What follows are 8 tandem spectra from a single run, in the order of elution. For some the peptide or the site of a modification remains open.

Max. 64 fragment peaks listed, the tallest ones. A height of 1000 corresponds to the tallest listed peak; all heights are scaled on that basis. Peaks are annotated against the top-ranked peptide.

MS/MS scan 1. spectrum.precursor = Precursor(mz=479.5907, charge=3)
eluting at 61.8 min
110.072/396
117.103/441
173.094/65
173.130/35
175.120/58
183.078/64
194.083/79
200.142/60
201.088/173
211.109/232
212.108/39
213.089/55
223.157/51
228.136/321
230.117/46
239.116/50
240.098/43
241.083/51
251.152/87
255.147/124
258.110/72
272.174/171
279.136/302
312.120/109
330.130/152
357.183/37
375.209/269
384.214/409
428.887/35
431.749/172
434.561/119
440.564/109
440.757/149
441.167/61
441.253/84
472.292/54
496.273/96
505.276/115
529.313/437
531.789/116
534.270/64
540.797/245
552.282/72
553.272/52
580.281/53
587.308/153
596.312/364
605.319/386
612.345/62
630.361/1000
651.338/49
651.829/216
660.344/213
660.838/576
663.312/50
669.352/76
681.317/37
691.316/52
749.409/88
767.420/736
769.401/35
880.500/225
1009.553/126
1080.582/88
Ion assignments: 630.361 y6; 767.420 y7; 660.838 y12-NH3²⁺; 529.313 y5; 384.214 y7²⁺; 110.072 H immonium; 605.319 y11²⁺; 596.312 y11-H2O²⁺; 228.136 b2; 375.209 y7-H2O²⁺; 540.797 y10²⁺; 211.109 b2-NH3; 880.500 y8; 660.344 y12-H2O²⁺; 201.088 int(Q(deam)A); 431.749 y8-H2O²⁺; 272.174 y2; 330.130 int(Q(deam)AE); 440.757 y8²⁺; 1009.553 y9; 255.147 y2-NH3; 531.789 y10-H2O²⁺; 505.276 y9²⁺; 312.120 int(Q(deam)AE-H2O); 496.273 y9-H2O²⁺; 749.409 y7-H2O; 1080.582 y10; 251.152 int(LH); 669.352 y12²⁺; 258.110 int(QQ(deam)); 173.094 int(Q(deam)A-CO); 612.345 y6-H2O; 200.142 a2; 175.120 y1; 472.292 y4; 223.157 int(LH-CO); 239.116 int(HT); 230.117 int(QQ(deam)-CO); 357.183 b3
Leading candidate: VQQ(deam)AELHTGSLPR
Conf.: 0.99
Cleavages seen: 11 of 12 | Protein: Acetyl-CoA carboxylase 1 (ACACA, Q13085) | Residues: 826-838

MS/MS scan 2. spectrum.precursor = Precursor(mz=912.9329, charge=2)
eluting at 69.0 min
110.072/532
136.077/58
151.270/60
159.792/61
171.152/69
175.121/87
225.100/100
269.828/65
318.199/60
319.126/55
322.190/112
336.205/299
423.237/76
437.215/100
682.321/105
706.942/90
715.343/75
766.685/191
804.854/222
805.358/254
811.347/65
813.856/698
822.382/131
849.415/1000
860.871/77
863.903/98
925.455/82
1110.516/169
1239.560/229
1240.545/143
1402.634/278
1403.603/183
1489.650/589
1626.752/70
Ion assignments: 813.856 y12²⁺; 1489.650 y11; 110.072 H immonium; 336.205 b3; 1402.634 y10; 805.358 y12-NH3²⁺; 1239.560 y9; 804.854 y12-H2O²⁺; 1110.516 y8; 682.321 y5; 225.100 int(HS); 175.121 y1; 423.237 b4; 715.343 b6; 171.152 a2; 811.347 y6; 318.199 b3-H2O; 136.077 Y immonium
Leading candidate: VVHSYEE(cam)LEENYTR
Conf.: 0.35
Also possible: VVHSYEELE(cam)ENYTR (prob. 0.35)
The doubt is over which residue is modified.

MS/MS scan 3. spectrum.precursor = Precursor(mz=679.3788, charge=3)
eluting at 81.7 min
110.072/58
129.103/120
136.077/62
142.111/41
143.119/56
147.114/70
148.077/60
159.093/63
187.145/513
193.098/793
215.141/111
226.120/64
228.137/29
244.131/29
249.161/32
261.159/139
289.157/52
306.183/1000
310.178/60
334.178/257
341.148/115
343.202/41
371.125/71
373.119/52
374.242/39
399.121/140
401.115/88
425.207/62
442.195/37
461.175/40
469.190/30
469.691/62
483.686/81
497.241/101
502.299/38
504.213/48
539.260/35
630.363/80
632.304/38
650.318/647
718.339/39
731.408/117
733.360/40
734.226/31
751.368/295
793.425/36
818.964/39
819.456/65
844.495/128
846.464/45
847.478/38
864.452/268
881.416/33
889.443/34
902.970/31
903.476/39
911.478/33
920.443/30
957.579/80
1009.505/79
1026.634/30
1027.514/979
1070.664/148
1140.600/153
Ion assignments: 187.145 a2; 1070.664 y11; 261.159 y2; 844.495 y9; 129.103 y1-H2O; 731.408 y8; 215.141 b2; 957.579 y10; 630.363 y7; 147.114 y1; 110.072 H immonium; 343.202 b3; 374.242 y3; 502.299 y5; 847.478 y16²⁺; 244.131 y2-NH3
Leading candidate: TIQVENSH(cam)LILTGAGALNK
Conf.: 0.45
Also possible: TIQVE(cam)NSHLILTGAGALNK (prob. 0.30)
The doubt is over which residue is modified.

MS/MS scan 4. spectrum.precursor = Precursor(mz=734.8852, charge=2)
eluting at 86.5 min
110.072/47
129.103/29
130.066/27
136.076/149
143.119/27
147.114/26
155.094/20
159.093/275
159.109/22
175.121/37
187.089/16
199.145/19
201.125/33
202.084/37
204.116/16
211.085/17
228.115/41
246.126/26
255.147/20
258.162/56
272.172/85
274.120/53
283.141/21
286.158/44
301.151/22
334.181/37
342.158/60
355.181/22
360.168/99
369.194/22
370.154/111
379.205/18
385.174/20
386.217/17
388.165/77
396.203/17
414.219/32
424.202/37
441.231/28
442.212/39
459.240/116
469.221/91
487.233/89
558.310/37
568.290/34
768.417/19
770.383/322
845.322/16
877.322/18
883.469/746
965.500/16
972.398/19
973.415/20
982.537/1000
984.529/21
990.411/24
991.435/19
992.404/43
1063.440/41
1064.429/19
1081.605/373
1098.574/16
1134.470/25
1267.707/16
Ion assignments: 982.537 y9; 883.469 y8; 1081.605 y10; 770.383 y7; 159.093 W immonium; 459.240 a5; 370.154 b4-H2O; 360.168 a4; 469.221 b5-H2O; 487.233 b5; 272.172 y2; 388.165 b4; 258.162 int(WV-CO); 274.120 int(SW); 286.158 int(WV); 202.084 b3; 175.121 y1; 568.290 b6-H2O; 201.125 int(SI); 246.126 int(SW-CO); 369.194 y3-NH3; 255.147 y2-NH3; 385.174 int(ID(-h2o)SS); 199.145 int(VV); 386.217 y3
Leading candidate: GGSWVVID(-h2o)SSINPR
Conf.: 0.55
Also possible: GGSWVVIDSS(-h2o)INPR (prob. 0.15); GGSWVVIDS(-h2o)SINPR (prob. 0.15)
The doubt is over which residue is modified.
Protein: Acetyl-CoA carboxylase 1 (ACACA, Q13085) | Residues: 2090-2103

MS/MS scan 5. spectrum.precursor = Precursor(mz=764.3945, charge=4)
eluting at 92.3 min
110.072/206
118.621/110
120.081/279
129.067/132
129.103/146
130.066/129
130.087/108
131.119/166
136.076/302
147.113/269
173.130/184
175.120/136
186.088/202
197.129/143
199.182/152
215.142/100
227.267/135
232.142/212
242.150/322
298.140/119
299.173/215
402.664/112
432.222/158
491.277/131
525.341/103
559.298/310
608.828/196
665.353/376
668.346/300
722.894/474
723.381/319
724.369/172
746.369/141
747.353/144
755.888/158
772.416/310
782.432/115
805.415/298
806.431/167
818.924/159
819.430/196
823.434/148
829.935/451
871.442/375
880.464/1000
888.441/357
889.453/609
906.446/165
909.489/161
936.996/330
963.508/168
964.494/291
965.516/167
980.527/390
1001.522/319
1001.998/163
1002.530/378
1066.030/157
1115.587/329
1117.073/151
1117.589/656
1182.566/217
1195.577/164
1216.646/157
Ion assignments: 880.464 y16²⁺; 1117.589 y10; 722.894 y13²⁺; 829.935 y15²⁺; 980.527 y9; 871.442 y16-H2O²⁺; 936.996 y17²⁺; 242.150 b2; 1001.522 y18²⁺; 559.298 y10²⁺; 772.416 y14²⁺; 668.346 y6; 805.415 b7-H2O; 1182.566 b10; 232.142 y2; 110.072 H immonium; 608.828 y11²⁺; 724.369 b6; 963.508 y9-NH3; 909.489 y8; 432.222 y4; 1066.030 y19²⁺; 1216.646 y11; 823.434 b7; 747.353 b13-H2O²⁺; 175.120 y1
Leading candidate: LQVEH(ox)TVTEEITDVDLVHAQIHVAEGR
Conf.: 0.70

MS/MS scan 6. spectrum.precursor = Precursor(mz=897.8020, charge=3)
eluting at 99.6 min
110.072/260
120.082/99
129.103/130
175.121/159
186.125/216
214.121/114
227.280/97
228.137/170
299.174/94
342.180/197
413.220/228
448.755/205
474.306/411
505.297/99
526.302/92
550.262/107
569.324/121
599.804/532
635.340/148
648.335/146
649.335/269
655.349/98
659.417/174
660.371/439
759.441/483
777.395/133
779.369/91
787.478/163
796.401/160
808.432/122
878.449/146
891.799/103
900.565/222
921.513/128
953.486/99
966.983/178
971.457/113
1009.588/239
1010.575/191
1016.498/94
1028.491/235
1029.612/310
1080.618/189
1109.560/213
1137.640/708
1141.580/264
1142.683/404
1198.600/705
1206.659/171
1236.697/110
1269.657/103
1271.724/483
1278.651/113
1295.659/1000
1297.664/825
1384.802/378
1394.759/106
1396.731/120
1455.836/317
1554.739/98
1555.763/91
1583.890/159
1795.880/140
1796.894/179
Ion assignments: 1295.659 b12; 1297.664 y12; 1137.640 y11; 759.441 y7; 660.371 y6; 474.306 y4; 649.335 y12²⁺; 110.072 H immonium; 1009.588 y9; 1109.560 b21²⁺; 448.755 y8²⁺; 1080.618 y10; 1796.894 b17 13C; 966.983 b18²⁺; 228.137 b2; 796.401 b7; 175.121 y1; 648.335 b12²⁺; 1795.880 b17; 569.324 y11²⁺; 1396.731 y13; 891.799 prec-H2O³⁺; 505.297 y9²⁺; 1554.739 b14; 1016.498 b19²⁺; 299.174 b3; 779.369 b7-NH3
Leading candidate: VQAERPDT(-h2o)M(ox)LGVVC(cam)GALHVADVSLR
Conf.: 0.80

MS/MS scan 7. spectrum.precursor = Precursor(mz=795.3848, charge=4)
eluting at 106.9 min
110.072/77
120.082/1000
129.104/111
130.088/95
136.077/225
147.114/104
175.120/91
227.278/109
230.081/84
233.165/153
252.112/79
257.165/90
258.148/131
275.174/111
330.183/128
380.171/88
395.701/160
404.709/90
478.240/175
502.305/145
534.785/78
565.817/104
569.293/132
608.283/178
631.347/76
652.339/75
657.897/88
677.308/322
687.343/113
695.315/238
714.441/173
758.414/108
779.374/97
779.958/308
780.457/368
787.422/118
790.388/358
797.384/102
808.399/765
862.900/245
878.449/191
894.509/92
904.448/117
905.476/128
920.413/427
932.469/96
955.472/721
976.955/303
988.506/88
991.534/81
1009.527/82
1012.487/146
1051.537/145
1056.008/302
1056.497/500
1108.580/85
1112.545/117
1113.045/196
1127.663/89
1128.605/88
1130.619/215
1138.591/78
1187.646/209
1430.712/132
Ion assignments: 120.082 F immonium; 808.399 b7; 955.472 b8; 920.413 y14²⁺; 790.388 b7-H2O; 677.308 b6-H2O; 976.955 y15²⁺; 1056.008 y17²⁺; 862.900 y13²⁺; 695.315 b6; 136.077 Y immonium; 1113.045 y18²⁺ 13C; 608.283 b5; 478.240 b8²⁺; 395.701 b7-H2O²⁺; 1012.487 y16²⁺; 1051.537 y8; 502.305 y4; 1430.712 y11; 569.293 b10-H2O²⁺; 258.148 y2-NH3; 1112.545 y18²⁺; 904.448 y7; 687.343 y10²⁺; 275.174 y2; 129.104 y1-H2O; 147.114 y1; 797.384 y12²⁺; 130.088 y1-NH3; 404.709 b7²⁺; 257.165 y2-H2O; 380.171 b3; 252.112 b2; 534.785 b9²⁺; 110.072 H immonium; 631.347 y5
Leading candidate: HNQVESIFLSAIDMYGH(cam)QFC(cam)IENLQK
Conf.: 0.70

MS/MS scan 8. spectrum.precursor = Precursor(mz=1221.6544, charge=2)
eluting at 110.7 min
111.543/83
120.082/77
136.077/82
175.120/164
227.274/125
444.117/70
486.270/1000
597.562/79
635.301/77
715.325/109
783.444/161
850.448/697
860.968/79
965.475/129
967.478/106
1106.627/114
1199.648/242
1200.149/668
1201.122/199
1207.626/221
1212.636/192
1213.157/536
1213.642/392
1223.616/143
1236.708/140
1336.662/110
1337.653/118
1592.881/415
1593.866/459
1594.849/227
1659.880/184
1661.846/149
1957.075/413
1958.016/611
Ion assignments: 486.270 b4; 850.448 y8; 1213.157 prec-NH3²⁺; 1592.881 b14; 1957.075 y18; 1207.626 y11; 1212.636 prec-H2O²⁺; 1659.880 y15; 175.120 y1; 783.444 b7; 965.475 y9; 1336.662 y12
Leading candidate: TLRDPSLPLLELQ(deam)DIMTSVSGR
Conf.: 0.85
Cleavages seen: 7 of 21 | Protein: Acetyl-CoA carboxylase 1 (ACACA, Q13085) | Residues: 888-909

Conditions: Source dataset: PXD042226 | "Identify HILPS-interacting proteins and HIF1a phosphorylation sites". The sample material stems from Homo sapiens. Sample conditions: material: RNA pull-down eluate; treatment: bait: biotinylated antisense HILPS RNA (control). The proteins had been digested by trypsin. Run on Q Exactive, fragmented with HCD.